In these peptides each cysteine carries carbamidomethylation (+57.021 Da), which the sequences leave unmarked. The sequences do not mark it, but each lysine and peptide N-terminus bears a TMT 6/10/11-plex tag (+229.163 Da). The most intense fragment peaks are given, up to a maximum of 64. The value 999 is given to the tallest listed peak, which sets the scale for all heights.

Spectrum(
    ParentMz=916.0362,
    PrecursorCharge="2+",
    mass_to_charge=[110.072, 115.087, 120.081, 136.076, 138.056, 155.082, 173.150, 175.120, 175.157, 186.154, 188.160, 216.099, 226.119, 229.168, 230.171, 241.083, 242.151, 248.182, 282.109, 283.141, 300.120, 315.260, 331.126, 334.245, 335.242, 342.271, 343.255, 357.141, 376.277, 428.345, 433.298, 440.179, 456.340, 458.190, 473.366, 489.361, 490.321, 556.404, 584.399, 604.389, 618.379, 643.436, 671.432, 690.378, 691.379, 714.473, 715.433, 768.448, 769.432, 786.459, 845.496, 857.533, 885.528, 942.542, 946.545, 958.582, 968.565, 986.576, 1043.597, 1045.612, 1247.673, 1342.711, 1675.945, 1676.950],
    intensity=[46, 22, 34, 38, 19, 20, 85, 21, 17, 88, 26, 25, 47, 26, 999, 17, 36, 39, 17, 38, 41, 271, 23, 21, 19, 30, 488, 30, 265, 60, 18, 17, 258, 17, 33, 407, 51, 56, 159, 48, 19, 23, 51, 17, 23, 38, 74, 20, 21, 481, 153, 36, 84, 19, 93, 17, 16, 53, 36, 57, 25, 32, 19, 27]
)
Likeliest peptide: ILENNTQ[+0.9840]WLLK - speculative, 35% / ILEN[+0.9840]NTQWLLK - speculative, 25% / ILENN[+0.9840]TQWLLK - speculative, 15% / another sequence or form - speculative, 25%
The site of the modification is ambiguous.
Measured neutral mass: 1830.058 Da
Ions assigned (best match): 376.277 -> y1; 489.361 -> y2; 343.255 -> b1; 456.340 -> b2; 315.260 -> a1; 428.345 -> a2; 230.171 -> whole tag
Probably mixed in: LLQDSSSPVDLAK [z=2] - 584.399 -> b3; 786.459 -> b5; 958.582 -> y7; 1045.612 -> y8; 1247.673 -> y10

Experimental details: The sample originates from Mus musculus. The sample: strain: C57BL/6J; material: pancreatic islets.